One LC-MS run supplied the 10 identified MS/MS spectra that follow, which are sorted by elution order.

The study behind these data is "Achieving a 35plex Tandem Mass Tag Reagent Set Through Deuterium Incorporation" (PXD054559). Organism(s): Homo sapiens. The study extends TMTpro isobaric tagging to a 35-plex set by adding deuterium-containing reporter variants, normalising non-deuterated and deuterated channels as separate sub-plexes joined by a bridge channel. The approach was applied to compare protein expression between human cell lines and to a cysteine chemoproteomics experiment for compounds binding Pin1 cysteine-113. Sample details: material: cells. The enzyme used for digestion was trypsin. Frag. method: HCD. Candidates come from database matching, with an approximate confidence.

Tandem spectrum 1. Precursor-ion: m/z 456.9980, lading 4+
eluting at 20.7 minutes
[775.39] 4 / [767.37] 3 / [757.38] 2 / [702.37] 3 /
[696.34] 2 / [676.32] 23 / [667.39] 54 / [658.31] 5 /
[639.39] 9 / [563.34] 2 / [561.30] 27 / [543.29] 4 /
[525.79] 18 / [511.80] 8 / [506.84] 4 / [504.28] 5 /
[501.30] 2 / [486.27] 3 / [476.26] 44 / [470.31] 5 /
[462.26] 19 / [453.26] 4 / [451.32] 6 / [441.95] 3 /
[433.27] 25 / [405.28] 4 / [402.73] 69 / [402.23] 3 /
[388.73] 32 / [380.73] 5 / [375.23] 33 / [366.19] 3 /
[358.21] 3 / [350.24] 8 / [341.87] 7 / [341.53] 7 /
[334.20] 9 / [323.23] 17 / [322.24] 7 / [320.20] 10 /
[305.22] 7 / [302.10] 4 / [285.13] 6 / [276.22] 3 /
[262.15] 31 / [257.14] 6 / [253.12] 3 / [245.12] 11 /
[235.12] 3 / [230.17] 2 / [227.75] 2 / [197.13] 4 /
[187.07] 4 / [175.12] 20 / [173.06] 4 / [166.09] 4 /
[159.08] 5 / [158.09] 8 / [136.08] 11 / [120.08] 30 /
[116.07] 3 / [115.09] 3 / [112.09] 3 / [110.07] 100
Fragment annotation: {"175.12": "y1", "262.15": "y2", "375.23": "y3", "504.28": "y4", "561.30": "y5", "676.32": "y6", "775.39": "y7", "433.27": "b1", "667.39": "b3", "334.20": "b3 2+", "402.73": "b4 2+", "476.26": "b5 2+", "525.79": "b6 2+", "158.09": "y1-NH3", "245.12": "y2-NH3", "358.21": "y3-NH3", "486.27": "y4-H2O", "543.29": "y5-H2O", "658.31": "y6-H2O", "757.38": "y7-H2O", "405.28": "a1", "639.39": "a3", "159.08": "int. GE-CO", "173.06": "int. DG", "187.07": "int. GE", "235.12": "int. PH", "257.14": "int. HF-CO", "285.13": "int. HF", "302.10": "int. DGE", "110.07": "imm H", "112.09": "imm R-NH3", "120.08": "imm F", "305.22": "cleaved tag"}
Peptide call: [TMTpro]-QPHHFVVDGELSR
Reliability: 99%
Runners-up: none
PTMs: a TMTpro tag on the N-terminus | Share of listed intensity explained: 75% | Species: Homo sapiens

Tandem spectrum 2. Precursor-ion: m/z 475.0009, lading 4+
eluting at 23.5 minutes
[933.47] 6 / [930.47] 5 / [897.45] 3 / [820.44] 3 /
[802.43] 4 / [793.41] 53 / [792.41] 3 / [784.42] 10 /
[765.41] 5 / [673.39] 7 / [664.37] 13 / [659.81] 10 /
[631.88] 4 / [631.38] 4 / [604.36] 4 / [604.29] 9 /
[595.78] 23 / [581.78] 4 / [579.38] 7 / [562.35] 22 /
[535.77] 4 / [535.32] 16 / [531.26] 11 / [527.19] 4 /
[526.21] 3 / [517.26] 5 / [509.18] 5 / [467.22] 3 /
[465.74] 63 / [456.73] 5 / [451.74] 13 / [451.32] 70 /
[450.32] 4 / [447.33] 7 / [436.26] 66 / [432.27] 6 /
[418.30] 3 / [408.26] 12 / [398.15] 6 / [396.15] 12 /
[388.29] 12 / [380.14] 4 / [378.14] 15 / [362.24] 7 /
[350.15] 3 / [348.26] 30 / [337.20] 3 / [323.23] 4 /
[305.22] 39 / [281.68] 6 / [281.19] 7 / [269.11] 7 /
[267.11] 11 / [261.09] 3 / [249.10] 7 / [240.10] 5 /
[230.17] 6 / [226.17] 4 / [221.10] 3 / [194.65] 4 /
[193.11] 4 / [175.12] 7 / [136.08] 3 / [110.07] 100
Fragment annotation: {"451.32": "y1", "226.17": "y1 2+", "579.38": "y2", "436.26": "b1", "535.32": "b2", "664.37": "b3", "793.41": "b4", "930.47": "b5", "465.74": "b5 2+", "531.26": "b6 2+", "595.78": "b7 2+", "659.81": "b8 2+", "562.35": "y2-NH3", "281.68": "y2-NH3 2+", "456.73": "b5-H2O 2+", "408.26": "a1", "765.41": "a4", "249.10": "int. EH-H2O", "261.09": "int. ME", "267.11": "int. EH", "269.11": "int. HM", "378.14": "int. EEH-H2O", "380.14": "int. EHM-H2O", "396.15": "int. EEH", "398.15": "int. EHM", "526.21": "int. HMEQ", "527.19": "int. EEHM", "110.07": "imm H", "305.22": "cleaved tag"}
Peptide call: [TMTpro]-MVEEHMEQQK[TMTpro]
Reliability: 99%
Runners-up: none
PTMs: a TMTpro tag on the N-terminus and a TMTpro tag on K10 | Share of listed intensity explained: 74% | Species: Homo sapiens

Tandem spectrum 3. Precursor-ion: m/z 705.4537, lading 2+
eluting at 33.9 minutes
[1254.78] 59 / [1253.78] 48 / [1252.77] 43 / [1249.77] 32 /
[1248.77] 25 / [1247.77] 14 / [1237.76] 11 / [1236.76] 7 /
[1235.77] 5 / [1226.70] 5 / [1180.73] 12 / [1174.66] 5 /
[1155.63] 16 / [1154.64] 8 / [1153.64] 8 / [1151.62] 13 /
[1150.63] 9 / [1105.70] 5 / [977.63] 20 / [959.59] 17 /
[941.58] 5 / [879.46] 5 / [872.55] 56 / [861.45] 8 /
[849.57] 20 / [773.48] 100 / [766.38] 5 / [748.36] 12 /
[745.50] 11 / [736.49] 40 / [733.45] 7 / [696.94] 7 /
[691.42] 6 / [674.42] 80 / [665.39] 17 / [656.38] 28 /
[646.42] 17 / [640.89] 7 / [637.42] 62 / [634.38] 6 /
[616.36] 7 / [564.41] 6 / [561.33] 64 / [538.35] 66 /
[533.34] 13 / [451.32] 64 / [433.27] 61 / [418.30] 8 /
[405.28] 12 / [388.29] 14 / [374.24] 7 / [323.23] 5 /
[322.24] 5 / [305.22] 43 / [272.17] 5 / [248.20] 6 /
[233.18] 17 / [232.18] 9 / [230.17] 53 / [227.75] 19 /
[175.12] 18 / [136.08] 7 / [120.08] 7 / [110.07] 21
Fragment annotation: {"451.32": "y1", "538.35": "y2", "637.42": "y3", "736.49": "y4", "849.57": "y5", "977.63": "y6", "433.27": "b1", "561.33": "b2", "674.42": "b3", "773.48": "b4", "872.55": "b5", "959.59": "b6", "941.58": "b6-H2O", "405.28": "a1", "533.34": "a2", "646.42": "a3", "745.50": "a4", "696.94": "p-NH3 2+", "305.22": "cleaved tag"}
Peptide call: [TMTpro]-QQLVVSK[TMTpro]
Reliability: 99%
Runners-up: none
PTMs: a TMTpro tag on the N-terminus and a TMTpro tag on K7 | Share of listed intensity explained: 54%

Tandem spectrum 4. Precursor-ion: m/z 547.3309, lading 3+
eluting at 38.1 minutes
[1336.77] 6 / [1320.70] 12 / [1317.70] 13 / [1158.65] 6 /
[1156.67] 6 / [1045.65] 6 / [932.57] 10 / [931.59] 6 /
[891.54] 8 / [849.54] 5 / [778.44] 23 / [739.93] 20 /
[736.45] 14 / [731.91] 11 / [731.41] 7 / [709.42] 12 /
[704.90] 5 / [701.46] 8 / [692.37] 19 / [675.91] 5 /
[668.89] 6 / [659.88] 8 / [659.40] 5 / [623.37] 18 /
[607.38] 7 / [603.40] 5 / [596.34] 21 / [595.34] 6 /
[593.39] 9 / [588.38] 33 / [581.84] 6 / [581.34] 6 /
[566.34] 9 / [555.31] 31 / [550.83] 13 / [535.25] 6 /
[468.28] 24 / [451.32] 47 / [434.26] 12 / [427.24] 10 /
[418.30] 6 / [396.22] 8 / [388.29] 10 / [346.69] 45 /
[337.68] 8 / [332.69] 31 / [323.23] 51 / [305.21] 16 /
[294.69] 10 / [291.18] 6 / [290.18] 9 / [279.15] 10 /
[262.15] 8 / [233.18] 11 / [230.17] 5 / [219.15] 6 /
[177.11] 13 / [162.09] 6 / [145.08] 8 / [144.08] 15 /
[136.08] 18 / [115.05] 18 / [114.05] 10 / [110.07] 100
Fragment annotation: {"451.32": "y1", "566.34": "y2", "623.37": "y3", "736.45": "y4", "849.54": "y5", "468.28": "b1", "555.31": "b2", "692.37": "b3", "346.69": "b3 2+", "396.22": "b4 2+", "595.34": "b8 2+", "931.59": "y6-NH3", "337.68": "b3-H2O 2+", "110.07": "imm H", "136.08": "imm Y", "305.21": "cleaved tag"}
Peptide call: [TMTpro]-YSHVILGDK[TMTpro]
Reliability: 90%
Runners-up: none
PTMs: a TMTpro tag on the N-terminus and a TMTpro tag on K9 | Share of listed intensity explained: 41% | Species: Homo sapiens

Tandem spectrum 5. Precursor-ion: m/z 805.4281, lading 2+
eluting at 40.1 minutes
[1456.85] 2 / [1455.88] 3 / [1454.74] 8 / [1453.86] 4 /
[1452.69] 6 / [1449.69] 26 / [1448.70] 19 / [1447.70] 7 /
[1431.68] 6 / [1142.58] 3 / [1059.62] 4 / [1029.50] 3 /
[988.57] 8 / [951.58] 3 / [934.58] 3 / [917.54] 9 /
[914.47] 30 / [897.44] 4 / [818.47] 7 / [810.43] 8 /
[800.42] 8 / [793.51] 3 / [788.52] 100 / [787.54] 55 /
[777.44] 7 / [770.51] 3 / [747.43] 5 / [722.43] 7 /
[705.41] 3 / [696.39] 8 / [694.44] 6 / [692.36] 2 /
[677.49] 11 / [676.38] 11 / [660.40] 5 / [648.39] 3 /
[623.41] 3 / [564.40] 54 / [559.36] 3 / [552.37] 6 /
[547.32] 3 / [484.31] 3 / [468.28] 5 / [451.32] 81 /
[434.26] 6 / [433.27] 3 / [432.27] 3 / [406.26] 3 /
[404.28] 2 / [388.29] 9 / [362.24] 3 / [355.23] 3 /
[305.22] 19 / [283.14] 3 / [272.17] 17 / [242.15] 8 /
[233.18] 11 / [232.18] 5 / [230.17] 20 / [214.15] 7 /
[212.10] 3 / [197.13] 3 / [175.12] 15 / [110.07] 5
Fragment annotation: {"175.12": "y1", "800.42": "y7", "914.47": "y8", "1029.50": "y9", "1142.58": "y10", "468.28": "b1", "696.39": "b3", "810.43": "b4", "897.44": "y8-NH3", "305.22": "cleaved tag"}
Peptide call: [TMTpro]-YLDNPNALTER
Reliability: 90%
Runners-up: none
PTMs: a TMTpro tag on the N-terminus | Share of listed intensity explained: 15% | Species: Homo sapiens
Apparently also in the isolation window: [TMTpro]-GGGALSAVAATK[TMTpro] (2+, m/z 805.99): y1 451.32, b4 547.32, y2 552.37, y3 623.41, b5 660.40, y4 694.44, b6 747.43, y5 793.51, b7 818.47, b8 917.54, y7 951.58, b9 988.57, b10 1059.62

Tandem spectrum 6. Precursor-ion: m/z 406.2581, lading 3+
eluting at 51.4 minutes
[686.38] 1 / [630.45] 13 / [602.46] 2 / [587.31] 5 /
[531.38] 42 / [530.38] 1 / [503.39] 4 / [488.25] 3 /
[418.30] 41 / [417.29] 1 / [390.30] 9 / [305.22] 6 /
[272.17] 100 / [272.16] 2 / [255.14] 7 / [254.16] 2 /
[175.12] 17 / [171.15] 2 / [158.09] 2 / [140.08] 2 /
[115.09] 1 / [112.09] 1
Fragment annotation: {"175.12": "y1", "272.17": "y2", "488.25": "y4", "587.31": "y5", "686.38": "y6", "418.30": "b1", "531.38": "b2", "630.45": "b3", "158.09": "y1-NH3", "254.16": "y2-H2O", "255.14": "y2-NH3", "390.30": "a1", "503.39": "a2", "602.46": "a3", "112.09": "imm R-NH3", "305.22": "cleaved tag"}
Peptide call: [TMTpro]-LLVVTDPR
Reliability: 99%
Runners-up: none
PTMs: a TMTpro tag on the N-terminus | Share of listed intensity explained: 96%

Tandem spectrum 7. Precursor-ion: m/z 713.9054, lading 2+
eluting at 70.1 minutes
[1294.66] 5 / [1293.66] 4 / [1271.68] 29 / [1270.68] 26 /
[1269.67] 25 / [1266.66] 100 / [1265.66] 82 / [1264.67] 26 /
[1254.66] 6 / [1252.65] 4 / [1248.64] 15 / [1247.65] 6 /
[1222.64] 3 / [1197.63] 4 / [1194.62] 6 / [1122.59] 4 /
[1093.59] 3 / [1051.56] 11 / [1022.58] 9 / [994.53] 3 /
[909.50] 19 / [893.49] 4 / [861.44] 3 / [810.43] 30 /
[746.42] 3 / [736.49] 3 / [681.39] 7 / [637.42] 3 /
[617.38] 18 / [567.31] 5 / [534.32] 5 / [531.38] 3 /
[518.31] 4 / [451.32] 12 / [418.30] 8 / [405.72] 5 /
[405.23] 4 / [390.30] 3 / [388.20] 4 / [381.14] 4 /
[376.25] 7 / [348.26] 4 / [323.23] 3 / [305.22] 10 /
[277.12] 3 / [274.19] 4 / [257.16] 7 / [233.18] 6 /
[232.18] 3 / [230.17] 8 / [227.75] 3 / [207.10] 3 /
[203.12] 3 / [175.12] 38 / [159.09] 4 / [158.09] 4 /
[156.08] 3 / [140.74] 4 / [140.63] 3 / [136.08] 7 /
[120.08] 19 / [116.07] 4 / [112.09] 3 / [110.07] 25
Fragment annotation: {"175.12": "y1", "274.19": "y2", "405.23": "y3", "518.31": "y4", "617.38": "y5", "746.42": "y6", "893.49": "y7", "994.53": "y8", "1051.56": "y9", "376.25": "b1", "534.32": "b3", "681.39": "b4", "810.43": "b5", "909.50": "b6", "1022.58": "b7", "158.09": "y1-NH3", "257.16": "y2-NH3", "388.20": "y3-NH3", "348.26": "a1", "112.09": "imm R-NH3", "120.08": "imm F", "305.22": "cleaved tag"}
Peptide call: [TMTpro]-AGTFEVLMVR
Reliability: 99%
Runners-up: none
PTMs: a TMTpro tag on the N-terminus | Share of listed intensity explained: 31%

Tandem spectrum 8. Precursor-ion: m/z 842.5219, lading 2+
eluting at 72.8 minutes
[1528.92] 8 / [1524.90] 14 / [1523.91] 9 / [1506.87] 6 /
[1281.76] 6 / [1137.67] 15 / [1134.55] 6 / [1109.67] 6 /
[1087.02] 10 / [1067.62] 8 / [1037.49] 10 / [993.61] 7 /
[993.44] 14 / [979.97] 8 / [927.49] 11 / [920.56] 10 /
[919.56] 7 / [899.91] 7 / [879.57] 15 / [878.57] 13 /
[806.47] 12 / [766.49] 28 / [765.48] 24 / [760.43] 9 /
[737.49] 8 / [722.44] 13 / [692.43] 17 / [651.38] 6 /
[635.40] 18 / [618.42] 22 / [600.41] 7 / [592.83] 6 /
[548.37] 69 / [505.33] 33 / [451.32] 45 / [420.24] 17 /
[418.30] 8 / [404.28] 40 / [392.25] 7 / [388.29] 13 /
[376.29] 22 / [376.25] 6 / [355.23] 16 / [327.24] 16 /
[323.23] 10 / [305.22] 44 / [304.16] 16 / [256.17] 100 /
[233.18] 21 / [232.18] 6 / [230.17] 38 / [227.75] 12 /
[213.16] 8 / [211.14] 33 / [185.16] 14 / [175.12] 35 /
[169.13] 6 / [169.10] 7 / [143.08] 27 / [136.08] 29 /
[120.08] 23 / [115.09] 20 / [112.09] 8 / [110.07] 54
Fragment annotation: {"451.32": "y1", "548.37": "y2", "635.40": "y3", "692.43": "y4", "806.47": "y5", "919.56": "y6", "404.28": "b1", "505.33": "b2", "618.42": "b3", "765.48": "b4", "878.57": "b5", "600.41": "b3-H2O", "376.29": "a1", "737.49": "a4", "120.08": "imm F", "305.22": "cleaved tag"}
Peptide call: [TMTpro]-VTLFLNGSPK[TMTpro]
Reliability: 99%
Runners-up: none
PTMs: a TMTpro tag on the N-terminus and a TMTpro tag on K10 | Share of listed intensity explained: 35% | Species: Homo sapiens

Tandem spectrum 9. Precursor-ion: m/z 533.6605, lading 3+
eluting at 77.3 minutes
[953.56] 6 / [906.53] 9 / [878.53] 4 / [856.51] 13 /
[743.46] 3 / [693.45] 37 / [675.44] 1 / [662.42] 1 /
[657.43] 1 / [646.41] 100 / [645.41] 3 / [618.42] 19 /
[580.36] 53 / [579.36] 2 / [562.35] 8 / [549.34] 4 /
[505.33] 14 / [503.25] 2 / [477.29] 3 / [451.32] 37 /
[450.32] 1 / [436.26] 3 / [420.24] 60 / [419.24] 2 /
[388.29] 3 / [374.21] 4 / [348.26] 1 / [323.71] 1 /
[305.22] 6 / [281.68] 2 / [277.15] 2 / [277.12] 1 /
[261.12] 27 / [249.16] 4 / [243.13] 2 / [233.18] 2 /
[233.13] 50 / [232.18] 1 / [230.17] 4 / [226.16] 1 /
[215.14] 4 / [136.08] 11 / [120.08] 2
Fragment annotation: {"451.32": "y1", "226.16": "y1 2+", "580.36": "y2", "693.45": "y3", "856.51": "y4", "953.56": "y5", "477.29": "y5 2+", "420.24": "b1", "646.41": "b3", "743.46": "b4", "906.53": "b5", "562.35": "y2-H2O", "281.68": "y2-H2O 2+", "675.44": "y3-H2O", "505.33": "a2", "618.42": "a3", "878.53": "a5", "215.14": "int. LE-CO", "233.13": "int. PY-CO", "243.13": "int. LE", "249.16": "int. YL-CO", "261.12": "int. PY", "277.15": "int. YL", "374.21": "int. IPY", "503.25": "int. PYLE", "136.08": "imm Y", "305.22": "cleaved tag"}
Peptide call: [TMTpro]-DLIPYLEK[TMTpro]
Reliability: 99%
Runners-up: none
PTMs: a TMTpro tag on the N-terminus and a TMTpro tag on K8 | Share of listed intensity explained: 93% | Species: Homo sapiens

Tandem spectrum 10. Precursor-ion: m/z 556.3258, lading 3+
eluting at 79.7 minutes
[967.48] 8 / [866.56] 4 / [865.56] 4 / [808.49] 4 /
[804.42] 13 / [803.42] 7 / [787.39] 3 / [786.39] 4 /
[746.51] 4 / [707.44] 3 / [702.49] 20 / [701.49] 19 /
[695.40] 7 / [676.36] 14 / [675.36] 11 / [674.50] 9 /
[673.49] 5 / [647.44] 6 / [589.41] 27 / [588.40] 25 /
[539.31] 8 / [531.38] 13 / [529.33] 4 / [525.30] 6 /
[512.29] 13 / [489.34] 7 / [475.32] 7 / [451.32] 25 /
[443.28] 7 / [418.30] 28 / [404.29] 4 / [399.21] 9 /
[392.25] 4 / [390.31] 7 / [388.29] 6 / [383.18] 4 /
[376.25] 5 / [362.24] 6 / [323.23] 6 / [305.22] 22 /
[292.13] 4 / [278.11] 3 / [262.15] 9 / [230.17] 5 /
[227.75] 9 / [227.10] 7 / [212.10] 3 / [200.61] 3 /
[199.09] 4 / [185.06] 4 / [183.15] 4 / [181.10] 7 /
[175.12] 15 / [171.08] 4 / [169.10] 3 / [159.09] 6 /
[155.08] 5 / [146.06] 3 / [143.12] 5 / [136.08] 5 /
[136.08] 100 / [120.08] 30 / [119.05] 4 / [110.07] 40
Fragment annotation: {"175.12": "y1", "262.15": "y2", "399.21": "y3", "512.29": "y4", "675.36": "y5", "803.42": "y6", "418.30": "b1", "531.38": "b2", "588.40": "b3", "701.49": "b4", "786.39": "y6-NH3", "390.31": "a1", "673.49": "a4", "292.13": "int. YQ", "110.07": "imm H", "136.08": "imm Y", "305.22": "cleaved tag"}
Peptide call: [TMTpro]-LLGLYQYLHSR
Reliability: 99%
Runners-up: none
PTMs: a TMTpro tag on the N-terminus | Share of listed intensity explained: 49% | Species: Homo sapiens